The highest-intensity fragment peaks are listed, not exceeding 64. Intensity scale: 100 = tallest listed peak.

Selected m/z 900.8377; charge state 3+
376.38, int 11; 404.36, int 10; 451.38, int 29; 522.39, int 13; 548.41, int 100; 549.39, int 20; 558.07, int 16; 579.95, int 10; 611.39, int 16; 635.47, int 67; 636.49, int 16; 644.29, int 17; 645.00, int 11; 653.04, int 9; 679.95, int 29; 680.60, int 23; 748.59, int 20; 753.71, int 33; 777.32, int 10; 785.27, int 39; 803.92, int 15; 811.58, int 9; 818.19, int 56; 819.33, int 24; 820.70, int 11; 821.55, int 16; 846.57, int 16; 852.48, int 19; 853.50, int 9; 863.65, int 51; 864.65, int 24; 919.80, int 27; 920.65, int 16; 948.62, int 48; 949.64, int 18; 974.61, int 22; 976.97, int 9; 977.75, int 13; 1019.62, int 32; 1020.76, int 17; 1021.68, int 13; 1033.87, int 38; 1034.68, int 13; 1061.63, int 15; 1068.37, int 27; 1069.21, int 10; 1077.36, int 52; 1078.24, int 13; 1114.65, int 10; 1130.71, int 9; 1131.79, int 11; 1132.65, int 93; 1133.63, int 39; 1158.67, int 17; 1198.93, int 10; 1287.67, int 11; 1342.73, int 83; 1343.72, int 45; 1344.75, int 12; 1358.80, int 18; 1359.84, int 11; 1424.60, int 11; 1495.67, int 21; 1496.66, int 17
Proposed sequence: (itraq8)-VAENGAQSAPLPLEGVDISPK(itraq8) [near certain, 99%]
Modifications: an iTRAQ 8-plex tag on the N-terminus and an iTRAQ 8-plex tag on K21 | Calculated mass: 2699.4955 Da | Matched intensity: 65% | Cleavages seen: 12 of 20 | Order not shown by the fragments: A2-Q7, P10-L11, P12-L13, G15-V16
Peak assignments: 376.38 a1, 404.36 b1, 451.38 y1, 548.41 y2, 549.39 y2 iso1, 635.47 y3, 636.49 y3 iso1, 679.95 y10²⁺, 748.59 y4, 777.32 b13²⁺, 785.27 y12²⁺, 811.58 y13-H2O²⁺, 820.70 y13²⁺, 846.57 b6 or y5-NH3, 863.65 y5, 864.65 y5 iso1, 919.80 b16²⁺, 974.61 b7, 976.97 b17²⁺, 1019.62 y7, 1020.76 y7 iso1, 1033.87 b18²⁺, 1061.63 b8, 1068.37 b19-H2O²⁺, 1077.36 b19²⁺, 1114.65 b9-H2O, 1130.71 y8-H2O, 1132.65 b9, 1133.63 b9 iso1, 1342.73 b11, 1343.72 b11 iso1, 1358.80 y10, 1359.84 y10 iso1

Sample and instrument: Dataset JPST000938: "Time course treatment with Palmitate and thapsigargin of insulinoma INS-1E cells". Material from Rattus rattus was analysed. The sample: material: INS-1E insulinoma cells; strain: INS-1E. Proteins were proteolysed with trypsin. Recorded with CID fragmentation (instrument: LTQ Orbitrap Velos). Fragments were measured at unit resolution, so match them within 0.5 m/z.